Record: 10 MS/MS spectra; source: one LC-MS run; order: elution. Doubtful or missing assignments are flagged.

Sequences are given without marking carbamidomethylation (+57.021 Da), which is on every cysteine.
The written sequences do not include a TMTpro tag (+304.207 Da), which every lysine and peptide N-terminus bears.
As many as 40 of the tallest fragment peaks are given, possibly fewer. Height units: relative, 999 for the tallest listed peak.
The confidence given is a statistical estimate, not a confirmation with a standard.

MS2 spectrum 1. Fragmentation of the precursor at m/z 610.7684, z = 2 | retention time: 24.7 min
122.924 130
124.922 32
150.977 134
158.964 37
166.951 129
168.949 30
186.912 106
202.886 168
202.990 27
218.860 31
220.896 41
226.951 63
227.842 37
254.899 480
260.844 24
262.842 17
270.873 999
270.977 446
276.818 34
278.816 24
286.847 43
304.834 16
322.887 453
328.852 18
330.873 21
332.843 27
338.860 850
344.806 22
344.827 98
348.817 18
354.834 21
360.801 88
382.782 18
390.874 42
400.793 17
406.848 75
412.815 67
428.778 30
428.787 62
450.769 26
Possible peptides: none found

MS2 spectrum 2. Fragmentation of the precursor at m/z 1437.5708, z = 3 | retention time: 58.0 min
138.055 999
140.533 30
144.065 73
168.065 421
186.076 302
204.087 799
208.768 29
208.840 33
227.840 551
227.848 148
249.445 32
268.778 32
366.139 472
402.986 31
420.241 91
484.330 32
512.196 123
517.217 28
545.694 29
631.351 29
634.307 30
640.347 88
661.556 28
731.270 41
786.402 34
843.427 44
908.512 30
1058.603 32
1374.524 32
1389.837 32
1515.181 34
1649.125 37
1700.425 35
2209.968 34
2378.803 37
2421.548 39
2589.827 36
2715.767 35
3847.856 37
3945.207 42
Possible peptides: no reliable match

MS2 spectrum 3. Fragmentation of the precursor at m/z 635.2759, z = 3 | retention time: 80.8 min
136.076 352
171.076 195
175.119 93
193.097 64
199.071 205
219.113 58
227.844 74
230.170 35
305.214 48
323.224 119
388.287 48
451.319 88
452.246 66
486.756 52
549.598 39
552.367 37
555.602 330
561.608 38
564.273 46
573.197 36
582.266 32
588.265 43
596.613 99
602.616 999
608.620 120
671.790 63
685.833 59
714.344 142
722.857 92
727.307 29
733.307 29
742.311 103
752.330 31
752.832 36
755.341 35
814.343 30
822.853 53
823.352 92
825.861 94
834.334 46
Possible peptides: unassigned

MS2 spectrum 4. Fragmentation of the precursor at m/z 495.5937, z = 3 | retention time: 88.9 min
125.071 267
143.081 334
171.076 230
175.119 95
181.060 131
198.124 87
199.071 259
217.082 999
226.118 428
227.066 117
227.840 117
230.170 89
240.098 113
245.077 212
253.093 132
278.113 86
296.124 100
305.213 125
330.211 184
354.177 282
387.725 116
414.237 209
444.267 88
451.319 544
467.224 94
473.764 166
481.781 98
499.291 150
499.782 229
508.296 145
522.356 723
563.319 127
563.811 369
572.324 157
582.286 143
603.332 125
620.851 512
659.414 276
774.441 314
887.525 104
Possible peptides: unknown

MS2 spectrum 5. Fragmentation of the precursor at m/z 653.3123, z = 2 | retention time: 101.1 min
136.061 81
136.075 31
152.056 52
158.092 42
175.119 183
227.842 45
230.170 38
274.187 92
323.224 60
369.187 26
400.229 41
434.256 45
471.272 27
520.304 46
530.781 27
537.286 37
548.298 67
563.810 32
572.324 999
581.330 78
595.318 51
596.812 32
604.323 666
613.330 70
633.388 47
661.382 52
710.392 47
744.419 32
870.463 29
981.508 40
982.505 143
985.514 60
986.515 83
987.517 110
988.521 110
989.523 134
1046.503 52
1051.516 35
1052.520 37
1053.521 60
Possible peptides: {"ENLM(+15.99)GS(+79.97)VR": "85%"}
Assignments:
158.092	y1-NH3
175.119	y1
274.187	y2
400.229	y4-H3PO4
434.256	b1
520.304	a2
548.298	b2
604.323	prec-H3PO4 2+
633.388	a3
661.382	b3
744.419	b4-CH4SO

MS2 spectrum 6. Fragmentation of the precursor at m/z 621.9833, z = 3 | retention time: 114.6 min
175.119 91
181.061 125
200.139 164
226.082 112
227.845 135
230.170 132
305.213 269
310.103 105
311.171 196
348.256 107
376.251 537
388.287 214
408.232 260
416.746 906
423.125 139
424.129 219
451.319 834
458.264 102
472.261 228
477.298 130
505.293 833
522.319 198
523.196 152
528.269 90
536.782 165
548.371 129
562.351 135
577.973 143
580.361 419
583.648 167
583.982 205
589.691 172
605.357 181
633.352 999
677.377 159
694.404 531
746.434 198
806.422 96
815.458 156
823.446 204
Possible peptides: {"AEQLS(+79.97)QENEK": "99%"}
Assignments:
305.213	intact tag
348.256	a1
376.251	b1
451.319	y1
477.298	a2
505.293	b2
562.351	y2-H2O
580.361	y2
605.357	a3
633.352	b3
677.377	y3-NH3
694.404	y3
746.434	b4
806.422	y4-NH3
815.458	b5-H3PO4
823.446	y4

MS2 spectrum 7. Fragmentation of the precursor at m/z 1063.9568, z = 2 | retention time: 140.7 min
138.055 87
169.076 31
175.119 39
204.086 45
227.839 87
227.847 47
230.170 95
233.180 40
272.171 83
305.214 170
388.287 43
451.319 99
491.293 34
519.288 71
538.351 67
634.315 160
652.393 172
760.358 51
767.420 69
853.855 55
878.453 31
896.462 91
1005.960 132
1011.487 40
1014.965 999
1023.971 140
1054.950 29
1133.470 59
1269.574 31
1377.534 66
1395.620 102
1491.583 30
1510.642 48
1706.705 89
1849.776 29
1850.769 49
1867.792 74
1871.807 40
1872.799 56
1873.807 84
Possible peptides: no confident match

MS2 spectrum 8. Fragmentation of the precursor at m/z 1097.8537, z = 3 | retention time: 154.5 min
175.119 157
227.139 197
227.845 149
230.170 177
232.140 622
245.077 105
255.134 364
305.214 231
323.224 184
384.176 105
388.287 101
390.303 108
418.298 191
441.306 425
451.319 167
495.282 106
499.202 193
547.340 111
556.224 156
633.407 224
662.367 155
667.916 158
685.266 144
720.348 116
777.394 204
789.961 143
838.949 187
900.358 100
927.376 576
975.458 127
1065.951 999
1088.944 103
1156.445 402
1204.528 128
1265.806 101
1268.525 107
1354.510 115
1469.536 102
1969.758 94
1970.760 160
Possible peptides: unknown
Seems to contain ions of: IEDDM(+15.99)DGGDWSFCDGR/2 at m/z 1097.95, with y1 175.119, y2 232.140, b2 547.340, b3 662.367, b4 777.394, y7 927.376, y10 1156.445, b9 1268.525

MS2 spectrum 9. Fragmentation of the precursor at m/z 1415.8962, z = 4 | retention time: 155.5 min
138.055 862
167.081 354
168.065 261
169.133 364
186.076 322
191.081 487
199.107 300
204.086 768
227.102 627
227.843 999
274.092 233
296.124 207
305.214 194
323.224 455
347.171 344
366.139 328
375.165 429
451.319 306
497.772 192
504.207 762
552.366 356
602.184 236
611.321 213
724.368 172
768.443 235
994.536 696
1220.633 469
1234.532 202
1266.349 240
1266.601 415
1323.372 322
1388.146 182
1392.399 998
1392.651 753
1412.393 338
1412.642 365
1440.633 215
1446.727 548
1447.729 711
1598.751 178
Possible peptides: not identified

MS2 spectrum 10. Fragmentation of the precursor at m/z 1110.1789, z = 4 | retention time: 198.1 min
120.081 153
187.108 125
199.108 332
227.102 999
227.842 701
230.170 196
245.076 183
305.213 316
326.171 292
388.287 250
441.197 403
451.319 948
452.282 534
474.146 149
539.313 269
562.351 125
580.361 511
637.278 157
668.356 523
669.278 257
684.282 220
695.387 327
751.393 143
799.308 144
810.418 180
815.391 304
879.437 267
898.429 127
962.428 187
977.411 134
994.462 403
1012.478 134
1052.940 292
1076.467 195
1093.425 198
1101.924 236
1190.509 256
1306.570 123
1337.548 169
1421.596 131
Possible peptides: no reliable match

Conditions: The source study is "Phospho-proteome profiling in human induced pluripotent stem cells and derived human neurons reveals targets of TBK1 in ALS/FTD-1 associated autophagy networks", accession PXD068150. The sample derives from Homo sapiens. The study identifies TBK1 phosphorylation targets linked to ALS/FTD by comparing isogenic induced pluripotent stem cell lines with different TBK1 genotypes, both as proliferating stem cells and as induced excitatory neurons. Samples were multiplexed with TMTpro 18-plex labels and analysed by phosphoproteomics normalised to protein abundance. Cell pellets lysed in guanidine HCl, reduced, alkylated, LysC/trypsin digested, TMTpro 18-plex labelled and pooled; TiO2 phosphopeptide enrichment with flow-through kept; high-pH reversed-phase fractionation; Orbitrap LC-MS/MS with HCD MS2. Sample conditions: method: TMTpro 18-plex, Orbitrap HCD MS2. Peptides were produced with trypsin as the protease. The data were collected using HCD fragmentation.